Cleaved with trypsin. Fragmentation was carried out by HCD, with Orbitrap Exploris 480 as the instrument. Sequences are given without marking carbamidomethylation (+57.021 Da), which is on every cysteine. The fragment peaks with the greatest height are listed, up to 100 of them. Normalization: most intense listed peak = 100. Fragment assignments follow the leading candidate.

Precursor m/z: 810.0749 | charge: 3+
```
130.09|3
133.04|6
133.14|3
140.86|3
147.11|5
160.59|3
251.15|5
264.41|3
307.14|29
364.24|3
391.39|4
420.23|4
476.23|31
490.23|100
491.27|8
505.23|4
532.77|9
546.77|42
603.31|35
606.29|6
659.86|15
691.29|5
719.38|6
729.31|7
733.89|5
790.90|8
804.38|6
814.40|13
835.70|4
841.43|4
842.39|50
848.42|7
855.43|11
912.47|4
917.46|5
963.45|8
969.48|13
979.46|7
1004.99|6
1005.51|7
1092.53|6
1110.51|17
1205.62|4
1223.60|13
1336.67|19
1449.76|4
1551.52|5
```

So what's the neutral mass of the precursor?
Neutral mass: 2427.203 Da; formula: (m/z − 1.00728) × 3.

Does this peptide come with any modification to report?
No modification to report.

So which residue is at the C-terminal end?
The residue is lysine (K).

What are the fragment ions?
[(147.11, "y1 +K"), (307.14, "y2 +C"), (420.23, "y3 +I"), (491.27, "y4 +A"), (606.29, "y5 +D"), (719.38, "y6 +I"), (848.42, "y7 +E"), (963.45, "y8 +D"), (1110.51, "y9 +F"), (1223.60, "y10 +I"), (1336.67, "y11 +I"), (1449.76, "y12 +I"), (729.31, "b7"), (842.39, "b8 +L"), (979.46, "b9 +H"), (490.23, "b9++"), (1092.53, "b10 +I"), (546.77, "b10++"), (1205.62, "b11 +I"), (603.31, "b11++"), (659.86, "b12++ +I"), (790.90, "b14++ +FD"), (855.43, "b15++ +E"), (969.48, "b17++ +ID"), (1004.99, "b18++ +A"), (130.09, "y1-NH3"), (814.40, "a8"), (251.15, "LH internal"), (364.24, "LHI internal"), (505.23, "IFDE internal"), (133.04, "C(cam) immonium")]

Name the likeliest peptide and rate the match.
RCGPNSGLHIIIFDEIDAICK
Conf.: 0.99

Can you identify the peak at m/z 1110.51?
m/z 1110.51 is due to y9, that is, the last 9 residues (FDEIDAICK), charge 1+.